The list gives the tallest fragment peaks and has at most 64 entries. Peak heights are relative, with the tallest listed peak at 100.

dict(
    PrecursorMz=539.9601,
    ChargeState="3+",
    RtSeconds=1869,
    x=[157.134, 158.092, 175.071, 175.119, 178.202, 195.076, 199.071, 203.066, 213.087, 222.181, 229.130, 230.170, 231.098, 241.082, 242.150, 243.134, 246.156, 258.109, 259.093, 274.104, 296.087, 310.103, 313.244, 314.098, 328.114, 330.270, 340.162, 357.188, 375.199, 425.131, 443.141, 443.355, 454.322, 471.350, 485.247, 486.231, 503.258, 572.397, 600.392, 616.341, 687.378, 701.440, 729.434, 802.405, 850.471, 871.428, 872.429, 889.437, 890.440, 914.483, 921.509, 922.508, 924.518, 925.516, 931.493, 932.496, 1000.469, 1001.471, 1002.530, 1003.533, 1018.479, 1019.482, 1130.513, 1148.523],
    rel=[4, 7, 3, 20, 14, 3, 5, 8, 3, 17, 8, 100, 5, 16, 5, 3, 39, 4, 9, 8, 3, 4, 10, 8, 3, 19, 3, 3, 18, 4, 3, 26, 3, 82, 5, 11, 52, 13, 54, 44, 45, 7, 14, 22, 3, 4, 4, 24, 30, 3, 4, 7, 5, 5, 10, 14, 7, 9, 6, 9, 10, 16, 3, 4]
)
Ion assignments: 158.092 = y(1)-NH3 | 175.071 = internal SD-CO | 175.119 = y(1) | 203.066 = internal SD | 229.130 = y(2)-NH3 | 230.170 = cleaved tag | 231.098 = internal EE-CO | 241.082 = internal EE-H2O | 242.150 = internal LQ | 243.134 = internal LE | 246.156 = y(2) | 258.109 = internal QE | 259.093 = internal EE | 274.104 = internal SDA | 330.270 = a(1) | 357.188 = y(3)-H2O | 375.199 = y(3) | 443.355 = a(2) | 454.322 = b(2)-NH3 | 471.350 = b(2) | 485.247 = y(4)-H2O | 486.231 = y(4)-NH3 | 503.258 = y(4) | 572.397 = a(3) | 600.392 = b(3) | 616.341 = y(5) | 687.378 = y(6) | 701.440 = a(4) | 729.434 = b(4) | 802.405 = y(7) | 871.428 = y(8)-H2O | 872.429 = y(8)-H2O iso1 | 889.437 = y(8) | 931.493 = b(6) | 1000.469 = y(9)-H2O | 1002.530 = b(7) | 1018.479 = y(9)
Hits:
1. K(tmt)LEESDALQEAR: 95%
Mods: a TMT 6/10/11-plex tag on K1
Error: +0.8 ppm
Intensity explained: 79%
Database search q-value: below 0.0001
Organism: Mus musculus
Measured neutral mass: 1616.858 Da

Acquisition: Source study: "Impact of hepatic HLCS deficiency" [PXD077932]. Source species: Mus musculus. The sample: run type: fraction series; material: liver; genotype: Hlcs floxed; time: 24 h fasted; tmt mix: eGFP-injected control and iCre-injected Hlcs liver knockout; fraction: 3. The protease used was trypsin. The spectra come from Orbitrap Fusion Lumos, and fragmentation was by HCD.